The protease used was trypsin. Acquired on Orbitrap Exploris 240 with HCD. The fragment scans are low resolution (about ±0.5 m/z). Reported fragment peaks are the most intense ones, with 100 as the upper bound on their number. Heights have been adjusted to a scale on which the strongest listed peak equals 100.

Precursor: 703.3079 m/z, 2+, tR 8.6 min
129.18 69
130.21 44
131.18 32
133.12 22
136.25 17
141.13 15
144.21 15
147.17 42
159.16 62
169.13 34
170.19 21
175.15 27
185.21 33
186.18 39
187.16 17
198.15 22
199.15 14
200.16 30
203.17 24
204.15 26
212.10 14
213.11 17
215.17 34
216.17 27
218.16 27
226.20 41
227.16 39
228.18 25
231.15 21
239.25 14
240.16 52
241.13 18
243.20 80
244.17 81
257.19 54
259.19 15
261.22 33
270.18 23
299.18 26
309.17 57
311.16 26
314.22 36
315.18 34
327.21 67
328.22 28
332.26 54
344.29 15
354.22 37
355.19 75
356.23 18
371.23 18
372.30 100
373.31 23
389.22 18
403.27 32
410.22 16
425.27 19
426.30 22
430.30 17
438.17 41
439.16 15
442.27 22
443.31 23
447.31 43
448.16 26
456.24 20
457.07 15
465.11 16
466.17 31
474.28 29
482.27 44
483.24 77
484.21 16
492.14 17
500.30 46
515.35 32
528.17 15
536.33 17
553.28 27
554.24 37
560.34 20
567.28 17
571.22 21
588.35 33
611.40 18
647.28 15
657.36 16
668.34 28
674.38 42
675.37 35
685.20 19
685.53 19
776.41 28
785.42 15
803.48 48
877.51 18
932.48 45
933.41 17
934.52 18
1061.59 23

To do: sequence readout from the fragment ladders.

The precursor's neutral mass is 1404.601 Da, given m/z 703.3079 and charge 2+.

y fragments, read from the C-terminus, starting with one water and one proton (19.018):
y1 147.17: +128.15 = K/Q
y2 218.16: +70.99 = A
y3 332.26: +114.10 = N
y4 447.31: +115.05 = D
y5 560.34: +113.03 = L/I
y6 674.38: +114.04 = N
y7 803.48: +129.10 = E
y8 932.48: +129.00 = E
y9 1061.59: +129.11 = E
Intact peptide (MH+) less the final y ion: 344.02 = an unread stretch

b series, N-terminal residue first, counted from a proton (1.007):
b ion 187.16: +186.15 = a gap that fits W, or A + D, or E + G, or S + V (order open)
b ion 244.17: +57.01 = G
b ion 474.28: +230.11 = a gap that fits D + D, or E + T, or M + V (order open)

From b 244.17, y 1061.59 and the neutral mass: 100.86 = T

So far the sequence reads [186.15 Da]GTEEENLDNA(K/Q), with masses in place of the unread parts. Each L may be isoleucine.

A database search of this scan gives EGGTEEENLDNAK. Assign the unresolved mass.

186.15 = EG (calculated 186.064)
Calculated mass 1404.600 Da; observed 1404.601 Da.

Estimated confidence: 0.99
Explained peaks: 129.18: y1-H2O, 147.17: y1, 159.16: a2, 169.13: b2-H2O, 187.16: b2, 200.16: y2-H2O, 218.16: y2, 244.17: b3, 314.22: y3-H2O, 327.21: b4-H2O, 332.26: y3, 430.30: y4-NH3, 447.31: y4, 456.24: b5-H2O, 474.28: b5, 560.34: y5, 657.36: y6-NH3, 674.38: y6, 785.42: y7-H2O, 803.48: y7, 932.48: y8, 933.41: y8 13C, 1061.59: y9